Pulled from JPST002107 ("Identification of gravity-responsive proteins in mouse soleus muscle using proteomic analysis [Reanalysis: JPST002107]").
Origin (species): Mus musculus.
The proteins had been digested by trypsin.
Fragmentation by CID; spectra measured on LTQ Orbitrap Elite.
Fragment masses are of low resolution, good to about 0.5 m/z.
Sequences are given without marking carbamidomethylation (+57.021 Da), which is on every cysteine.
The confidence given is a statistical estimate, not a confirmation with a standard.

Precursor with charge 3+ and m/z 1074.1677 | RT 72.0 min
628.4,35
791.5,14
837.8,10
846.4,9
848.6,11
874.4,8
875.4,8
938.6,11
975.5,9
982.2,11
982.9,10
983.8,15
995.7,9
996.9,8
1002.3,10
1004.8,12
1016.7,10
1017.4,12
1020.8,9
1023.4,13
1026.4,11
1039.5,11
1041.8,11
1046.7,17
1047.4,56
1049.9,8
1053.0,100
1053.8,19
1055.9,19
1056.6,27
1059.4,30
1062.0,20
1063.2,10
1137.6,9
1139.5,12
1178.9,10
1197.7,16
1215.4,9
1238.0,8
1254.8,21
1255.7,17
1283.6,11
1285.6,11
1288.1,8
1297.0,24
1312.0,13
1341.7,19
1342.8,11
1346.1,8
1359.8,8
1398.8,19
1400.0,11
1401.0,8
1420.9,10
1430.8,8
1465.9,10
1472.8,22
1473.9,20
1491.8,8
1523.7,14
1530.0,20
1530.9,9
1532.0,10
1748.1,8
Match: no peptide assigned
Observed mass: 3219.481 Da